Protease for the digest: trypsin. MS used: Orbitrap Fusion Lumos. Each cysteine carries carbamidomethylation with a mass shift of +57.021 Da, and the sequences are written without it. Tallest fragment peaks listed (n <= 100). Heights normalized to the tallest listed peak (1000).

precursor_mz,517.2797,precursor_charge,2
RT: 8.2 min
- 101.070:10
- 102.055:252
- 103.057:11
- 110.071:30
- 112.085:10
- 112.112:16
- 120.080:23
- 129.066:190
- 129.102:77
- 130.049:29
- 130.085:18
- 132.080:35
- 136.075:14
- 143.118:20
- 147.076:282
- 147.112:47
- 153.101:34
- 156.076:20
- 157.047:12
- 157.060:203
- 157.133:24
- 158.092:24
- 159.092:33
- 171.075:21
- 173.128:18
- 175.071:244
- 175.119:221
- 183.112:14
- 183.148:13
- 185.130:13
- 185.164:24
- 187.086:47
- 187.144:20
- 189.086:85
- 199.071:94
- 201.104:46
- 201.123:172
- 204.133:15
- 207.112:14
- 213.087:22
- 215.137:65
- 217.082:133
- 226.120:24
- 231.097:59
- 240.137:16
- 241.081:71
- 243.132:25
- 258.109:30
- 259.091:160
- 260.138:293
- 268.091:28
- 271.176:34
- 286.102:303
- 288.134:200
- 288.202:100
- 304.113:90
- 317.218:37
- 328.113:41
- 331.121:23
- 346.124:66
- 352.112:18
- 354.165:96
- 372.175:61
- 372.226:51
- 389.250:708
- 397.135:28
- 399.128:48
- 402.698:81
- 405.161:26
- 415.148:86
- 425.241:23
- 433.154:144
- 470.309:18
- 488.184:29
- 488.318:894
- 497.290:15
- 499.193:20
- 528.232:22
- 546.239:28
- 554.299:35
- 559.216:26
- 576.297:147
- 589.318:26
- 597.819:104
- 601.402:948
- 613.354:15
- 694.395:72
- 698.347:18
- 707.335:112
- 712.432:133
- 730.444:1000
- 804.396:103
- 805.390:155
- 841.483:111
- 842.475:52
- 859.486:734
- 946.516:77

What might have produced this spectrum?
SETDLLSIR, 0.98

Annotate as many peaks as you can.
102.06 -> immonium E, 103.06 -> immonium E isotope, 112.09 -> immonium R-NH3, 158.09 -> y1-NH3, 175.12 -> y1, 189.09 -> a2, 199.07 -> b2-H2O, 217.08 -> b2, 271.18 -> y2-NH3, 288.20 -> y2, 328.11 -> int(ETD-H2O), 346.12 -> int(ETD), 405.16 -> a4, 415.15 -> b4-H2O, 433.15 -> b4, 470.31 -> y4-H2O, 488.32 -> y4, 528.23 -> b5-H2O, 546.24 -> b5, 601.40 -> y5, 946.52 -> y8

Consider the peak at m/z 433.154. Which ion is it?
At m/z 433.154: b4, corresponding to the first 4 residues (SETD), charge 1+.

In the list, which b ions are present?
b2, b4 and b5.